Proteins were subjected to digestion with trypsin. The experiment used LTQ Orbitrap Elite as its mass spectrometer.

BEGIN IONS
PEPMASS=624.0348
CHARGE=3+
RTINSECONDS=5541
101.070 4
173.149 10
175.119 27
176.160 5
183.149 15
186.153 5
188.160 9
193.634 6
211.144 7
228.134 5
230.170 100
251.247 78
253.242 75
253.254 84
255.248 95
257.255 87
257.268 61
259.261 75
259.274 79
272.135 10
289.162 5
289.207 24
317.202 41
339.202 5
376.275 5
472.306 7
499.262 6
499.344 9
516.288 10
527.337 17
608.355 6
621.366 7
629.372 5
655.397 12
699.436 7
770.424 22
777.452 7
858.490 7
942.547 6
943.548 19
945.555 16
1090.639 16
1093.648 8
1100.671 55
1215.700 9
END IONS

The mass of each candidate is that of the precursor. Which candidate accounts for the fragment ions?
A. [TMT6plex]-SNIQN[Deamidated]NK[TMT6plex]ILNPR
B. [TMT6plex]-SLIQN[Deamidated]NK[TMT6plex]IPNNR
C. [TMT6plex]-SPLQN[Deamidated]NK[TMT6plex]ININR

C
Totals of matched b and y ions: 3 for A, 5 for B and 13 for C.

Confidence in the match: 99%
Peak labels:
imm(Q) 101.07
y1 175.12
intact tag 230.17
y2-NH3 272.14
y2 289.16
a1 289.21
b1 317.20
int(PLQ) 339.20
y4-NH3 499.26
a3 499.34
y4 516.29
b3 527.34
y8++ 608.36
b7++ 621.37
y5 629.37
b4 655.40
int(NK[TMT6plex]IN) 699.44
b5 770.42
y11++ 777.45
y7 1100.67
y8 1215.70